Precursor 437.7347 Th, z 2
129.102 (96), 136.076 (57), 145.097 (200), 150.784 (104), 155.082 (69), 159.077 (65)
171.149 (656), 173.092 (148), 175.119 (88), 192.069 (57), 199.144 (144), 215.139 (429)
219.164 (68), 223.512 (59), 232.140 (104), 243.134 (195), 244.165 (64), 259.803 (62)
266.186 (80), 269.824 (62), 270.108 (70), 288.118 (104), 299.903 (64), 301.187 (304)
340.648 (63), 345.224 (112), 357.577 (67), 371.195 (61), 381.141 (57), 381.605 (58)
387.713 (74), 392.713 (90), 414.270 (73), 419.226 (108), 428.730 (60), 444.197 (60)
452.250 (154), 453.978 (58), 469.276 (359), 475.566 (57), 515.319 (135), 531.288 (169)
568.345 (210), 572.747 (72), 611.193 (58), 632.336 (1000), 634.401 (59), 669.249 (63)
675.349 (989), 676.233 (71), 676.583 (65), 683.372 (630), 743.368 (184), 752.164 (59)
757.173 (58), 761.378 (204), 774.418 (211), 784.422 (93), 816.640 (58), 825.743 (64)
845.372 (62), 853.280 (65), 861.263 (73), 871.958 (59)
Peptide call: LETGEIGR
Certainty: very high
PTMs: none
Chemical formula: C36H63N11O14
Calculated monoisotopic mass: 873.4556 Da
Mass error: -0.9 ppm
Explained intensity: 28%
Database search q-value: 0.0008
Measured neutral mass: 873.455 Da
Annotated peaks: y(6) = 632.34; a(2) = 215.14; y(7) = 761.38; b(2) = 243.13; y(7)-H2O = 743.37; y(5) = 531.29; y(3) = 345.22; y(2) = 232.14; int(ETG) = 288.12; y(1) = 175.12; int(ETG-H2O) = 270.11; prec-H2O^2 = 428.73

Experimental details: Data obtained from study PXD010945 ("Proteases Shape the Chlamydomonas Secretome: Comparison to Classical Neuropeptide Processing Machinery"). The sample was sourced from Chlamydomonas reinhardtii. Experimental condition: material: soluble secretome of mating gametes; extract: SDS-PAGE gel slice, tryptic digest. Peptides were produced with trypsin as the protease. Which instrument? Orbitrap Fusion.